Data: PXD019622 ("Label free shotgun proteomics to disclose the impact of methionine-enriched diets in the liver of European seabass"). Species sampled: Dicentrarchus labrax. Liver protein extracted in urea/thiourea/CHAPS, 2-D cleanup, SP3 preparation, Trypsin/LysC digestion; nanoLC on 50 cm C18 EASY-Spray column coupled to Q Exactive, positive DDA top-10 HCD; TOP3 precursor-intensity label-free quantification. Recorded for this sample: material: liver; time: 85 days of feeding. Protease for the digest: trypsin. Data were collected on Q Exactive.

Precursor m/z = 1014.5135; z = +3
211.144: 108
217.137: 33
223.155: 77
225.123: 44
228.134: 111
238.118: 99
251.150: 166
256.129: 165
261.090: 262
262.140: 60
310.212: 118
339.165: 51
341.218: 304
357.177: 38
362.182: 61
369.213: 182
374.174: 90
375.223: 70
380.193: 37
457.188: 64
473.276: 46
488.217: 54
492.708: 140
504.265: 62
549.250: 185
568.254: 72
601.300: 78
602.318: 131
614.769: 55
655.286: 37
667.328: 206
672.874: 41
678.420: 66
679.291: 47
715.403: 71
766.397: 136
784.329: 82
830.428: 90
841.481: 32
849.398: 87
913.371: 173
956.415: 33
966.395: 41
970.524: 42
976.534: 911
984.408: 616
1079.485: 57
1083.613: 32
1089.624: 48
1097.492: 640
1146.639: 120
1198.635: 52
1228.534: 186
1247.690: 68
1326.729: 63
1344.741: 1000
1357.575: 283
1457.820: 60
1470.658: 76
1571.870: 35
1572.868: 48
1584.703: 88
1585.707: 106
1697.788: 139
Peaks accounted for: 262.14 = y2, 375.22 = y3, 504.27 = y4, 667.33 = y5, 766.40 = y6, 976.53 = y8, 1089.62 = y9, 1146.64 = y10, 1247.69 = y11, 1344.74 = y12, 672.87 = y12^2, 1457.82 = y13, 1571.87 = y14, 251.15 = b2, 380.19 = b3, 568.25 = b5, 655.29 = b6, 784.33 = b7, 913.37 = b8, 457.19 = b8^2, 984.41 = b9, 492.71 = b9^2, 1097.49 = b10, 549.25 = b10^2, 1228.53 = b11, 614.77 = b11^2, 1357.58 = b12, 679.29 = b12^2, 1470.66 = b13, 1584.70 = b14, 1697.79 = b15, 849.40 = b15^2, 1326.73 = y12-H2O, 362.18 = b3-H2O, 966.40 = b9-H2O, 1079.49 = b10-H2O, 223.16 = a2, 956.42 = a9, 211.14 = internal LP, 228.13 = internal LN, 238.12 = internal PTG-H2O, 256.13 = internal PTG, 261.09 = internal ME, 310.21 = internal PIV, 339.17 = internal ELN-H2O, 341.22 = internal LNL, 357.18 = internal ELN, 369.21 = internal LPTG, 374.17 = internal IME, 473.28 = internal PIVY, 488.22 = internal MELN, 602.32 = internal PIVYE, 715.40 = internal PIVYEL, 1572.87 = y14 13C, 1585.71 = b14 13C
Leading candidate: HLEGMSEEAIMELNLPTGIPIVYELDK (99%)
Theoretical neutral mass: 3040.5137 Da; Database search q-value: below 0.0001; From protein: Phosphoglycerate mutase (pgam1b, A0A8C4NP48); Residues: 196-222; Stretches of unproven order: H1-L2, G4-M5, P20-I21, D26-K27